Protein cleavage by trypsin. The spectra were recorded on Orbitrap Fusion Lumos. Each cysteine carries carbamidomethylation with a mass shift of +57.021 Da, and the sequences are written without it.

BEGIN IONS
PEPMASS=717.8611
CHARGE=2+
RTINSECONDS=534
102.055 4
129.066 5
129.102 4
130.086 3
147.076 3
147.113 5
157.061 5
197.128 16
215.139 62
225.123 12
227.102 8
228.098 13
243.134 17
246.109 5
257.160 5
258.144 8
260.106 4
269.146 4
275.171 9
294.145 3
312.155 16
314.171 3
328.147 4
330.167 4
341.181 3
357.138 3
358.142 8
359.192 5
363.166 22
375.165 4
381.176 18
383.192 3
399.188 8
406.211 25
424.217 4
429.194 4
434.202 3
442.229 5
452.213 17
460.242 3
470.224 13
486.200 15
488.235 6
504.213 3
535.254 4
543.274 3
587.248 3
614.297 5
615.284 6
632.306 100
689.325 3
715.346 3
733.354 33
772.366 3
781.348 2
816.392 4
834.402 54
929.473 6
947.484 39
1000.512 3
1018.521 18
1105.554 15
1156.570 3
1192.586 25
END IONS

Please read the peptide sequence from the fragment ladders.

The precursor's neutral mass is 1433.708 Da, given m/z 717.8611 and charge 2+.

We read the y series from the C-terminus, starting from water plus a proton (19.018):
y1 147.113: +128.095 = K
y2 275.171: +128.058 = Q
y3 406.211: +131.040 = M
y4 535.254: +129.043 = E
y5 632.306: +97.052 = P
y6 733.354: +101.048 = T
y7 834.402: +101.048 = T
y8 947.484: +113.082 = L/I
y9 1018.521: +71.037 = A
y10 1105.554: +87.033 = S
y11 1192.586: +87.032 = S
How far from the last y ion to MH+? 242.13 = a gap that could be E + L/I, or K + N

Reading from the N-terminal end, the b series starts at a proton (1.007):
b2 243.134: +242.127 = a gap that could be E + L/I, or K + N
b3 330.167: +87.033 = S
b5 488.235: +158.068 = a gap that could be A + S, or G + T

Sequence with mass gaps: [gap 242.127]SSALTTPEMQK. L is written for L/I.

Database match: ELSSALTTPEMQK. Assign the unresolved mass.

Gap 242.127 -> EL (242.127)
Whole peptide: calculated 1433.707 Da, measured 1433.708.

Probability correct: 0.99
Fragment matches: a1 (102.055), y1-H2O (129.102), y1-NH3 (130.086), y1 (147.113), a2 (215.139), b2-H2O (225.123), PE internal (227.102), SSA-H2O internal (228.098), b2 (243.134), SSA internal (246.109), y2-H2O (257.160), y2-NH3 (258.144), MQ internal (260.106), y2 (275.171), b3-H2O (312.155), TPE internal (328.147), b3 (330.167), PEM internal (358.142), LSSA internal (359.192), b4-H2O (399.188), y3 (406.211), TTPE internal (429.194), a5 (460.242), b5-H2O (470.224), PEMQ internal (486.200), b5 (488.235), y4 (535.254), y5-H2O (614.297), y5-NH3 (615.284), y5 (632.306), y6-H2O (715.346), y6 (733.354), y7-H2O (816.392), y7 (834.402), y8-H2O (929.473), y8 (947.484), y9-H2O (1000.512), y9 (1018.521), y10 (1105.554), y11 (1192.586)